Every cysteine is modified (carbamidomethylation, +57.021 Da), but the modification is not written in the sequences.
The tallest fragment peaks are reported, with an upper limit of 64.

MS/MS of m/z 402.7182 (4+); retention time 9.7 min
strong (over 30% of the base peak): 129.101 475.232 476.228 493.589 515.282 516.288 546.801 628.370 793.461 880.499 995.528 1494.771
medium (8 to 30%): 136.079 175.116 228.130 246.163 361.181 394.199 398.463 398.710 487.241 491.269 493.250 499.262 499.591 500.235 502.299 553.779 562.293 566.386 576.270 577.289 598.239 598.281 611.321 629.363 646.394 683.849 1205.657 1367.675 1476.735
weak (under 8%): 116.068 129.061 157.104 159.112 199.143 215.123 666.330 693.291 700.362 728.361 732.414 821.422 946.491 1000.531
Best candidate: IKNEQDSTLTFRR
Confidence: firm
Alternative assignments: none found
Modified residues: none; Elemental formula: C68H114N22O23; Theoretical neutral mass: 1606.8427 Da; Mass error: +0.6 ppm; Matched intensity: 35%; Bond coverage: 7 of 12; Neutral mass: 1606.844 Da; Residues whose order the peaks leave open: N3-E4, T8-R12
Assigned peaks: y1 = 175.116 | p-NH3^4 = 398.463 | p-NH3^4 isotope = 398.710 | y9-NH3^2 = 553.779 | y9^2 = 562.293 | y11^2 = 683.849 | a6 = 700.362 | b6 = 728.361 | y6 = 793.461 | y7 = 880.499 | y8 = 995.528 | y12-H2O = 1476.735 | y12 = 1494.771
Likely also present: KTGLDITNDAR/3 at m/z 401.88, with y3 = 361.181 | b5 = 515.282 | y5 = 576.270 | b6 = 628.370

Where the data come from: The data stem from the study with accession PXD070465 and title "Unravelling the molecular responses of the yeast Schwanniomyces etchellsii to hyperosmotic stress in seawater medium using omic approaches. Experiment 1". Schwanniomyces etchellsii was grown in freshwater-based (YPD) or seawater-based (SW-YPD) medium and sampled at different growth stages. Proteomes were compared to find molecular features behind its halotolerance. Conditions of this sample: organism: Schwanniomyces etchellsii; strain: CECT 11406; material: yeast cells. Digestion protease: trypsin. Acquired on TripleTOF 6600+.